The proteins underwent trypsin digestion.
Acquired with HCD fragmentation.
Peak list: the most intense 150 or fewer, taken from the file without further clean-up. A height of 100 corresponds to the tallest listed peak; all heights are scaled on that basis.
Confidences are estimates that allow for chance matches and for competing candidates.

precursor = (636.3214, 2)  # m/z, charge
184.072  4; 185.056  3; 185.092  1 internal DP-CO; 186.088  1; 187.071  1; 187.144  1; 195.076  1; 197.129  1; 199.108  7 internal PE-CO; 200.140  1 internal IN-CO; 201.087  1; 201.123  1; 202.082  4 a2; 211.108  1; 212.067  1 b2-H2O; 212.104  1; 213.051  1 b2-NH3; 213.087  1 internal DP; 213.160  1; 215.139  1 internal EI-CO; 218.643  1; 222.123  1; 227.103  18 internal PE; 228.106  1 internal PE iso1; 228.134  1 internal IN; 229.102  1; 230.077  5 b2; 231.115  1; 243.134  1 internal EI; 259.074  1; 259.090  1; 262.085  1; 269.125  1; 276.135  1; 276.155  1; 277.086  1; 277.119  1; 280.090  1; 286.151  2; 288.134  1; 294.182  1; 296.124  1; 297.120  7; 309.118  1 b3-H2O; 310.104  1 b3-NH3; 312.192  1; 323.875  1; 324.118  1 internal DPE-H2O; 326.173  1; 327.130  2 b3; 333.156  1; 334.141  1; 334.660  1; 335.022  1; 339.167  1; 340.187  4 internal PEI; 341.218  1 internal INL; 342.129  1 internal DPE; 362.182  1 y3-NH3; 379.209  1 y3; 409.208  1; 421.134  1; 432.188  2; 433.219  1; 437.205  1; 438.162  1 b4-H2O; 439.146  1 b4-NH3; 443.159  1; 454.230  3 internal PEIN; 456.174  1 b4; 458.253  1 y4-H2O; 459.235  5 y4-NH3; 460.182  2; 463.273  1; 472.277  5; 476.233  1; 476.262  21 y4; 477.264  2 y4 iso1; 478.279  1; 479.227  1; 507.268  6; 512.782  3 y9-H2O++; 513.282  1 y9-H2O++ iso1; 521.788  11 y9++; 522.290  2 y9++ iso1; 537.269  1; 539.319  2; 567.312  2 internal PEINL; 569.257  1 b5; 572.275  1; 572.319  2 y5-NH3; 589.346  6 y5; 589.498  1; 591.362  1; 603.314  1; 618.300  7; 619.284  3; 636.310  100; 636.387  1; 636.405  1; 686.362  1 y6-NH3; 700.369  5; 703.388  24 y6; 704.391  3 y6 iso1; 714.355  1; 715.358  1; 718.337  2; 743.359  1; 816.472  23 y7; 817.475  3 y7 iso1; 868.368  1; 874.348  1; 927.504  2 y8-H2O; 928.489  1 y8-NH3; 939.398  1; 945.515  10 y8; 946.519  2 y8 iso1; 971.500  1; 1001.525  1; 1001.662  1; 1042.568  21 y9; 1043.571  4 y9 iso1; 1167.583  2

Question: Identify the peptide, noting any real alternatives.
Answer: {"NDPEINLPGFR": 0.99}

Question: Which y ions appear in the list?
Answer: y3, y4, y5, y6, y7, y8 and y9.

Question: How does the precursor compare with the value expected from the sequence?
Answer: Calculated m/z: 636.3226; error: -1.8 ppm.

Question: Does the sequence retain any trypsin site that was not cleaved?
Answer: Missed sites: 0.

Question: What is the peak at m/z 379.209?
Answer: The peak at m/z 379.209 belongs to y3, i.e. the last 3 residues (GFR), charge 1+.